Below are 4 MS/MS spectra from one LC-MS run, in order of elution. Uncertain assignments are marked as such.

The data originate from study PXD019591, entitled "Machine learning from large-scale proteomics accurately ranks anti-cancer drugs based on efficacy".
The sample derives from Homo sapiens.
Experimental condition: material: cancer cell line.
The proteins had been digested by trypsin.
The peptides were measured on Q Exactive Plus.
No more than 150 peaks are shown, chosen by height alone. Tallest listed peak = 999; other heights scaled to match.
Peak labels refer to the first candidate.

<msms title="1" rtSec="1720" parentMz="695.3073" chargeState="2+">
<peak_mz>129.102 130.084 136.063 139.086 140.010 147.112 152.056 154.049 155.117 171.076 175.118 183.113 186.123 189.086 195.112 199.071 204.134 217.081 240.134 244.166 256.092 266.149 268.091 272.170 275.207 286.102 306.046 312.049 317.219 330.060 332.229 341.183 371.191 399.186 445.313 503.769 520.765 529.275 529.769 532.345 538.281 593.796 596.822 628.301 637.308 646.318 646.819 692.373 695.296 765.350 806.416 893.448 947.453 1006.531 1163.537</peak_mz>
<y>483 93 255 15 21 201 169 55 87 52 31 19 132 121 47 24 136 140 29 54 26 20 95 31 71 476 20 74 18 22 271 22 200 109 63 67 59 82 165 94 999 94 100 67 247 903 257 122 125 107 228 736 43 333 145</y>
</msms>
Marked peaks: y(1)-H2O (129.10); y(1)-NH3 (130.08); y(1) (147.11); GK internal (186.12); a(2) (189.09); b(2)-H2O (199.07); b(2) (217.08); y(2) (275.21); b(3)-H3PO4 (286.10); y(3) (332.23); b(4)-H3PO4 (399.19); y(4) (445.31); y(9)^2 (503.77); y(5) (532.35); y(10)-H3PO4^2 (538.28); precursor-H3PO4^2 (646.32); precursor-H3PO4^2 13C (646.82); y(6) (692.37); y(7) (806.42); y(8) (893.45); y(9) (1006.53)
Hits:
1. SES[+79.9663]LSNC[+57.0215]SIGKK: 99%
Molecular formula: C52H93N16O24PS | Taxon: Homo sapiens

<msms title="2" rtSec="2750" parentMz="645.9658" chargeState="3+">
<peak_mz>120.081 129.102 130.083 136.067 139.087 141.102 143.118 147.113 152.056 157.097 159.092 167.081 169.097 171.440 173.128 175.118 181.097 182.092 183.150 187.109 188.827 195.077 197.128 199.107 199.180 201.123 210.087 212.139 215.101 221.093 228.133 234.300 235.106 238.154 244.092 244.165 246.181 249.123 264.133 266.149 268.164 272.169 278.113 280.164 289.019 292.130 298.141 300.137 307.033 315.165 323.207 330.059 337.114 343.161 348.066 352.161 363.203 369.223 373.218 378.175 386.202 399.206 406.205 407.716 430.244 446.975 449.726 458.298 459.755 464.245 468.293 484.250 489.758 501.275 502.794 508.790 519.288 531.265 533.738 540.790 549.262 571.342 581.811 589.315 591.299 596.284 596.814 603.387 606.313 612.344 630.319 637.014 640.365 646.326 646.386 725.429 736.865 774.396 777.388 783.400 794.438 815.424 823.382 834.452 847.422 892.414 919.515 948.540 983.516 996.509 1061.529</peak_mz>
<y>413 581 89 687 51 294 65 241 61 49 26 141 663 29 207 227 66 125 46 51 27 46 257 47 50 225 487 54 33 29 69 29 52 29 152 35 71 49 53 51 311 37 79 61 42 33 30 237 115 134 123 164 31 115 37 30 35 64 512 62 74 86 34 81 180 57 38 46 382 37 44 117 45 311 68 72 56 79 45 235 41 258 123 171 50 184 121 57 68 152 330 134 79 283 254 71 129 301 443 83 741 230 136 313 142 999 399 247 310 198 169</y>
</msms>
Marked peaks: immonium F (120.08); y(1) (175.12); GGI internal (228.13); YGG internal (278.11); GGIS internal (315.17); y(3) (373.22); b(4) (406.21); y(4)-NH3 (484.25); y(4) (501.28); b(5) (519.29); b(11)-H3PO4^2 (531.27); b(6) (606.31); y(5) (630.32); y(6) (777.39); b(9)-H3PO4 (847.42); y(7) (892.41); b(11)-H3PO4 (1061.53)
Hits:
1. KYGGIST[+79.9663]ASVDFEQPTR: 55%
2. KYGGISTAS[+79.9663]VDFEQPTR: 30%
3. KYGGIS[+79.9663]TASVDFEQPTR: 15%
The doubt is over which residue is modified.
Taxon: Homo sapiens

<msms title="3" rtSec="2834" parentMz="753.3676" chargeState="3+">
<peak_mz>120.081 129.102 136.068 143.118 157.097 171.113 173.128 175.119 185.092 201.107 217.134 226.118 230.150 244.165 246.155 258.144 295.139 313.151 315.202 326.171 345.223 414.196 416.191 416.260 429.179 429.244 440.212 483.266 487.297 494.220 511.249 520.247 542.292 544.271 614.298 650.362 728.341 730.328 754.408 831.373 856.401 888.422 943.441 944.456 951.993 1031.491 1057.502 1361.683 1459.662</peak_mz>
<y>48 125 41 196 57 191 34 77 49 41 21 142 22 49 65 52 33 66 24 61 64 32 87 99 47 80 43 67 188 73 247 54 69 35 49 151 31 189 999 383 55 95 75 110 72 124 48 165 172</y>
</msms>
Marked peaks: a(2) (143.12); SP-CO internal (157.10); b(2) (171.11); y(1) (175.12); SP internal (185.09); PQ internal (226.12); a(3) (230.15); y(2) (246.16); b(3) (258.14); SPQ-H2O internal (295.14); SPQ internal (313.15); y(3) (345.22); PQST internal (414.20); y(7)^2 (416.19); y(4) (416.26); PMAE internal (429.18); y(5) (487.30); PQSTK internal (542.29); y(6) (730.33); y(7) (831.37); y(16)^2 (888.42); y(17)-H2O^2 (943.44); y(8) (944.46); y(9) (1031.49); y(13) (1459.66)
Hits:
1. AVSPQSTKPMAESITY[+79.9663]AAVAR: 85%
2. AVSPQSTKPMAESIT[+79.9663]YAAVAR: 15%
The doubt is over which residue is modified.
Molecular formula: C94H157N26O34PS | Taxon: Homo sapiens

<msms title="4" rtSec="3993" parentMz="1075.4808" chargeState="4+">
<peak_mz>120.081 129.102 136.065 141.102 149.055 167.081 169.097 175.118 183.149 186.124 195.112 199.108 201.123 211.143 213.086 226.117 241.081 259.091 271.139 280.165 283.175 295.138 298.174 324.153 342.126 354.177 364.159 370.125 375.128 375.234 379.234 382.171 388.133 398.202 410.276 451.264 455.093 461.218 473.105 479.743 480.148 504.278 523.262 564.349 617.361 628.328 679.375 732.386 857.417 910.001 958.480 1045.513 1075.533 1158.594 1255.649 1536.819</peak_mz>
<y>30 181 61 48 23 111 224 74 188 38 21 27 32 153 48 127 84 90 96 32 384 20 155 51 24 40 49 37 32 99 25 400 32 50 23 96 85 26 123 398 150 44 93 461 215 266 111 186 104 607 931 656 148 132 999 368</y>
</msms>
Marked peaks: PA-CO internal (141.10); PA internal (169.10); y(1) (175.12); LP-CO internal (183.15); GK internal (186.12); PP internal (195.11); LS internal (201.12); LP internal (211.14); DP internal (213.09); PQ internal (226.12); EE-H2O internal (241.08); EE internal (259.09); PLS-H2O internal (280.17); PGK internal (283.18); PLS internal (298.17); PPE internal (324.15); PED internal (342.13); EEE-H2O internal (370.13); y(3) (375.23); PALP internal (379.23); b(4)-H3PO4 (382.17); EEE internal (388.13); DPGK internal (398.20); KPAL internal (410.28); PGKPA internal (451.26); y(8)^2 (479.74); b(4) (480.15); y(4) (504.28); y(9)^2 (523.26); PGKPAL internal (564.35); y(5) (617.36); y(11)^2 (628.33); y(6) (732.39); y(17)^2 (910.00); y(8) (958.48); y(9) (1045.51); y(10) (1158.59); y(11) (1255.65); y(14) (1536.82)
Hits:
1. SS[+79.9663]PQPPEGLTEMEEEEEEEQDPGKPALPLSPEDLESLR: 70%
2. S[+79.9663]SPQPPEGLTEMEEEEEEEQDPGKPALPLSPEDLESLR: 20%
The doubt is over which residue is modified.
Taxon: Homo sapiens